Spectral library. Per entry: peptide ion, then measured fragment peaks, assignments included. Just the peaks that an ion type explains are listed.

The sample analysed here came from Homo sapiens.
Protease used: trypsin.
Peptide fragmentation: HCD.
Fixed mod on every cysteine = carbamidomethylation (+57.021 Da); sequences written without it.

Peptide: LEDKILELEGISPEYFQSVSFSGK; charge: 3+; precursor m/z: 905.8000
[120.081,7.0] = imm(F)
[129.103,7.3] = y1-H2O
[136.076,13.4] = imm(Y)
[147.114,5.4] = y1
[185.092,7.5] = internal SP
[199.109,9.3] = internal PE-CO
[204.135,9.8] = y2
[215.140,9.2] = a2
[227.104,27.8] = internal PE
[243.135,19.4] = b2
[244.131,6.2] = internal DK
[258.146,9.6] = internal GIS
[291.167,21.1] = y3
[300.157,5.4] = internal LEG
[314.135,16.3] = internal SPE
[390.167,15.7] = internal PEY
[438.236,13.0] = y4
[477.200,6.4] = internal SPEY
[486.262,8.2] = b4
[525.268,42.0] = y5
[570.813,10.4] = b10(2+)
[581.331,6.1] = b5-H2O
[599.343,19.0] = b5
[624.343,13.5] = y6
[670.874,15.6] = b12(2+)
[688.332,81.7] = y12(2+)
[711.370,48.1] = y7
[712.420,19.3] = b6
[731.848,41.5] = y13(2+)
[752.329,5.4] = internal PEYFQS
[821.413,4.8] = y8-H2O
[822.403,11.7] = y8-NH3
[839.429,34.3] = y8
[841.468,28.1] = b7
[954.555,20.8] = b8
[986.497,50.0] = y9
[1083.593,18.6] = b9
[1122.611,5.2] = b10-H2O
[1140.618,58.2] = b10
[1149.563,39.7] = y10
[1253.707,25.6] = b11
[1278.602,15.6] = y11
[1322.728,6.9] = b12-H2O
[1340.734,23.1] = b12
[1375.658,100.0] = y12
[1462.692,36.8] = y13
Chance of being right: 0.99

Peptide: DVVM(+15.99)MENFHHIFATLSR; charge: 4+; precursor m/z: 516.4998
[110.071,21.7] = imm(H)
[120.080,43.1] = imm(F)
[175.118,17.5] = y1
[183.113,4.0] = internal LS-H2O
[187.107,100.0] = a2
[201.123,3.5] = internal LS
[215.101,17.3] = b2
[247.110,5.2] = internal VM(+15.99)
[251.149,3.9] = internal HI
[262.152,4.6] = y2
[375.234,6.0] = y3
[472.769,13.0] = y8(2+)
[476.282,16.1] = y4
[541.300,5.7] = y9(2+)
[547.317,22.9] = y5
[671.843,4.5] = y11(2+)
[694.388,42.2] = y6
[727.368,5.2] = y12-H2O(2+)
[736.376,6.0] = y12(2+)
[801.892,19.9] = y13(2+)
[807.473,23.2] = y7
[944.529,26.1] = y8
[1081.595,4.8] = y9
Chance of being right: 0.90
Other candidates: DVVMM(+15.99)ENFHHIFATLSR (prob. 0.05)